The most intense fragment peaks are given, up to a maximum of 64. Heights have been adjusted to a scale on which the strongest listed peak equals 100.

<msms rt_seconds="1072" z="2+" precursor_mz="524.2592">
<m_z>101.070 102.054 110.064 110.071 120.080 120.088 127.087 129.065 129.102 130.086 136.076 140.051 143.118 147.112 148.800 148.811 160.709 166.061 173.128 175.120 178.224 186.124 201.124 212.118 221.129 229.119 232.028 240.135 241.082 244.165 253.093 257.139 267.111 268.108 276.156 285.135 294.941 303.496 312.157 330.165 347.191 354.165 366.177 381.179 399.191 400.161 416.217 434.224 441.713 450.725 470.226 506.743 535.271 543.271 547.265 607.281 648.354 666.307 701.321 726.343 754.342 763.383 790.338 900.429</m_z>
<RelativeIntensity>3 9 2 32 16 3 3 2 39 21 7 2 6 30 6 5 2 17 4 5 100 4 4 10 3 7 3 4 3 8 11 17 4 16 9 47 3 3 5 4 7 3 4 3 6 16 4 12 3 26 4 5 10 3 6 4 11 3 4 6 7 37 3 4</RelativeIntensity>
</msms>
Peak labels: 147.112 [y1 +K], 276.156 [y2 +E], 347.191 [y3 +A], 434.224 [y4 +S], 535.271 [y5 +T], 648.354 [y6 +L], 763.383 [y7 +D], 450.725 [y8(2+) +H], 285.135 [b2 +FH], 400.161 [b3 +D], 701.321 [b6 +LTS], 129.102 [y1-H2O], 130.086 [y1-NH3], 330.165 [y3-NH3], 416.217 [y4-H2O], 441.713 [y8-H2O(2+)], 754.342 [b7-H2O], 257.139 [a2], 201.124 [internal DL-CO], 229.119 [internal DL], 253.093 [internal HD], 366.177 [internal HDL], 102.054 [imm. E], 110.071 [imm. H], 120.080 [imm. F]
Top hit: FHDLTSAEK
Estimated confidence: 99%
Competing matches: nothing close
Mods: none | Formula: C46H70N12O16 | Precursor mass error: +0.5 ppm | Intensity explained: 58% | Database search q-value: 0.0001

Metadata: This one is from Arabidopsis thaliana. Experimental condition: strain: Col-0; method: IP-MS, 140 min gradient, Orbitrap. Cleavage enzyme: trypsin. Fragmentation technique: HCD.